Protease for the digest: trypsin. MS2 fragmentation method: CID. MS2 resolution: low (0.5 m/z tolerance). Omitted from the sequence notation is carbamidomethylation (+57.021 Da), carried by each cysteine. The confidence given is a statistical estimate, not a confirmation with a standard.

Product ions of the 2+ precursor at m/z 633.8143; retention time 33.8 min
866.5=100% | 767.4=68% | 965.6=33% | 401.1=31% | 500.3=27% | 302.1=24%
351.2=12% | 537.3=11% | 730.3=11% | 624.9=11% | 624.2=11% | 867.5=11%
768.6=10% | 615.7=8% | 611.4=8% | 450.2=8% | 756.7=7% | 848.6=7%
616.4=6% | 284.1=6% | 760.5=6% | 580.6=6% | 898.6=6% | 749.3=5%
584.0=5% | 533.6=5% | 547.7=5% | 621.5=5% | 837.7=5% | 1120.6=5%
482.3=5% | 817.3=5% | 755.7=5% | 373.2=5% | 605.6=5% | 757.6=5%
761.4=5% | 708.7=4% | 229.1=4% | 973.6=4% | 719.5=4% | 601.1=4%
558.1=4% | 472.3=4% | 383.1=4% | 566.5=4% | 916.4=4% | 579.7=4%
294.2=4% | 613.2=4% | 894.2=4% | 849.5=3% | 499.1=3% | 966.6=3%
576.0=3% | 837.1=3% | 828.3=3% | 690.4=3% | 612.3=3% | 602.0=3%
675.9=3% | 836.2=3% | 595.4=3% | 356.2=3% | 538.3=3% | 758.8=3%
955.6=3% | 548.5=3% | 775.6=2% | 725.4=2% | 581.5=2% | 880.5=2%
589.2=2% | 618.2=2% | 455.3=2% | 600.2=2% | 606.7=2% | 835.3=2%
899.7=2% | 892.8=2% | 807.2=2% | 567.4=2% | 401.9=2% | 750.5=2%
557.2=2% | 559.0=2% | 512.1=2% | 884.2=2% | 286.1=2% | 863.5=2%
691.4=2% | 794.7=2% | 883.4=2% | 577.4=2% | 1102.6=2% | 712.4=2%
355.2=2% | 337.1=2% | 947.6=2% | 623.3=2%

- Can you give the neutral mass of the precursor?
  1265.614 Da, where the mass equals 2 times (m/z − 1.00728).

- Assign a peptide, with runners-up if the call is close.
  DGEVVETSVGFK (99%)

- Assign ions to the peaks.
  294.2 (y2); 351.2 (y3); 450.2 (y4); 537.3 (y5); 767.4 (y7); 866.5 (y8); 965.6 (y9); 302.1 (b3); 401.1 (b4); 500.3 (b5); 730.3 (b7); 817.3 (b8); 916.4 (b9); 1120.6 (b11); 284.1 (b3-18); 383.1 (b4-18); 482.3 (b5-18); 611.4 (b6-18); 373.2 (a4); 472.3 (a5); 624.9 (precursor-18^2); 538.3 (y5 13C); 612.3 (b6-18 13C); 768.6 (y7 13C); 867.5 (y8 13C); 966.6 (y9 13C)

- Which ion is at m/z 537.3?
  Peak at m/z 537.3, assigned y5: the last 5 residues (SVGFK), charge 1+.